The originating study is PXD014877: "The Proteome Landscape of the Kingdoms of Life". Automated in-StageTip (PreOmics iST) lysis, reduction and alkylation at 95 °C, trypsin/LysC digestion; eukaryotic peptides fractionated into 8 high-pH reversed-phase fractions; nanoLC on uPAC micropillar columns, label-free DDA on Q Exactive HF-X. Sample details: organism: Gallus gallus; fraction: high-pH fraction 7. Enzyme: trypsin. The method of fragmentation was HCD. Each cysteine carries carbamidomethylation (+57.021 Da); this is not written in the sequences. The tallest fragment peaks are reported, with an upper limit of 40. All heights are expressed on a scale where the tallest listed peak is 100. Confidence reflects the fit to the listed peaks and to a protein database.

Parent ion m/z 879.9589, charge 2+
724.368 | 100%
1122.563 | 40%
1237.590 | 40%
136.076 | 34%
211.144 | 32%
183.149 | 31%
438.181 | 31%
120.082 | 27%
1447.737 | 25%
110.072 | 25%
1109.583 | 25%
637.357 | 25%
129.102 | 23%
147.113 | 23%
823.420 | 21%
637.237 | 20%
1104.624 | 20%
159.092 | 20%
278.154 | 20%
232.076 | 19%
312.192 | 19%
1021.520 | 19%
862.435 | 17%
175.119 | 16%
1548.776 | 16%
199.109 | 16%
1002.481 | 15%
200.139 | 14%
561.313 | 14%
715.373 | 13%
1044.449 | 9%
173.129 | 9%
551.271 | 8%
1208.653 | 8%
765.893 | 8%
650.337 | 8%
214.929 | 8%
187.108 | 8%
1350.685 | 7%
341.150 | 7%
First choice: IPTPLN[+0.9840]TSGVQVICMK (prob. 99%)
Chemical formula: C76H131N19O24S2
Error: -1.3 ppm
Share of listed intensity explained: 66%
Backbone bonds with an ion: 12 of 15
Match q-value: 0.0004
Order not fixed by the main ion series: S8-Q11
Annotated peaks: 129.102 [y1-H2O], 147.113 [y1], 183.149 [a2], 199.109 [internal-PT], 211.144 [b2], 278.154 [y2], 312.192 [b3], 438.181 [y3], 551.271 [y4], 637.357 [b6], 650.337 [y5], 715.373 [y13-H2O++], 724.368 [y13++], 765.893 [y14-H2O++], 823.420 [y15++], 1021.520 [y9], 1109.583 [b11], 1122.563 [y10], 1208.653 [b12], 1237.590 [y11], 1350.685 [y12], 1447.737 [y13], 1548.776 [y14]